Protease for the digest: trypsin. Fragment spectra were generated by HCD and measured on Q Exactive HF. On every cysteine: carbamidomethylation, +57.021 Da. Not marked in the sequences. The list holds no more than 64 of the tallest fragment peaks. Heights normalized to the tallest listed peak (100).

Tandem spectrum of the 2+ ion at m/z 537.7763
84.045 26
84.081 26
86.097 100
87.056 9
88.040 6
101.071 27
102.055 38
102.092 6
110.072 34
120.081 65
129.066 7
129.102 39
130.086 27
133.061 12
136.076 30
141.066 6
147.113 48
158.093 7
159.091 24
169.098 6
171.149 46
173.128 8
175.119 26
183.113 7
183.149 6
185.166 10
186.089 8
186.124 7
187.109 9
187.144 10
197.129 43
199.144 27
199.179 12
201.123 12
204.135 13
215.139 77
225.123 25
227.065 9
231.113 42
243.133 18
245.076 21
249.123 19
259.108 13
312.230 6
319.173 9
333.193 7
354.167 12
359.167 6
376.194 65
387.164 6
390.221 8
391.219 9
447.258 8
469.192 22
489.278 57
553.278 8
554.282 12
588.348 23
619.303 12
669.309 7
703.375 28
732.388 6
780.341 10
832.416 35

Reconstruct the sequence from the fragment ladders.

The precursor ion (m/z 537.7763, charge 2+) has a neutral mass of 1073.538 Da.

In the y series, reading runs from the C-terminus and begins at water plus a proton (19.018):
y1 175.119: +156.101 = R
y3 319.173: +144.054 = a gap consistent with G + S
y4 376.194: +57.021 = G
y5 489.278: +113.084 = L/I
y6 588.348: +99.070 = V
y7 703.375: +115.027 = D
y8 832.416: +129.041 = E
The last y ion falls 242.13 short of MH+, which corresponds to a gap consistent with E + L/I, or K + N

These singly charged ions give only part of the sequence: {242.13}EDVLG{144.054}R. Read L as L or I.

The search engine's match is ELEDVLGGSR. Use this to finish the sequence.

242.13 = EL (calculated 242.127)
144.054 = GS (calculated 144.053)
The peptide's calculated mass is 1073.535 Da.

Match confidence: almost certain, 99%
Annotated peaks:
mz,ion
84.05,imm(E-H2O)
86.10,imm(L/I)
88.04,imm(D)
102.06,a1
158.09,y1-NH3
175.12,y1
215.14,a2
225.12,b2-H2O
227.07,internal ED-H2O
243.13,b2
245.08,internal ED
319.17,y3
354.17,b3-H2O
359.17,y4-NH3
376.19,y4
469.19,b4-H2O
489.28,y5
588.35,y6
703.38,y7
832.42,y8